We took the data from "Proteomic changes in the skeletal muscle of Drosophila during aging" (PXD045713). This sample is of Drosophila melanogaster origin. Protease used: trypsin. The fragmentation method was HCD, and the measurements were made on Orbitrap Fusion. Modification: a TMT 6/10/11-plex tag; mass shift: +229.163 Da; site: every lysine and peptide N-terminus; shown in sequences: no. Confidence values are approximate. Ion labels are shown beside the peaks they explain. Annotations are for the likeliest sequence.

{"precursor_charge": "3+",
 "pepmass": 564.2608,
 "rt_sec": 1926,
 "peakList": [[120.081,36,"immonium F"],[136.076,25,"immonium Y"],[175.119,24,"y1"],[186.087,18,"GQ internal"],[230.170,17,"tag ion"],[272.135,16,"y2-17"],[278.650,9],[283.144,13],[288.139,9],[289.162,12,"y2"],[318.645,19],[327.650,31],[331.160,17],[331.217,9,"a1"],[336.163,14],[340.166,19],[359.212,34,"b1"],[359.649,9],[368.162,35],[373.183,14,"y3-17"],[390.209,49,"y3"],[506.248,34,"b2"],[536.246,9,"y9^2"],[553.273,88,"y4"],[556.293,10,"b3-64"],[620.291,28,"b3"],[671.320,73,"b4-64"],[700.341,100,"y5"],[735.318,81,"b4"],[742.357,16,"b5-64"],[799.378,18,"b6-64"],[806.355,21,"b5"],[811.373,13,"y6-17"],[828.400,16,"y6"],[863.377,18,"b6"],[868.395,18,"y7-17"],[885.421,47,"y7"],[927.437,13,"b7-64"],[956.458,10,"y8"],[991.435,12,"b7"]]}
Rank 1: EM[+15.9949]NDAGQFYTNR
Conf.: secure
Other possibilities: none in contention
Precursor mass error: -0.8 ppm | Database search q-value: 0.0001 | From protein: Adenylyl cyclase-associated protein (capt, Q9VPX6) | Species: Drosophila melanogaster | Observed mass: 1689.761 Da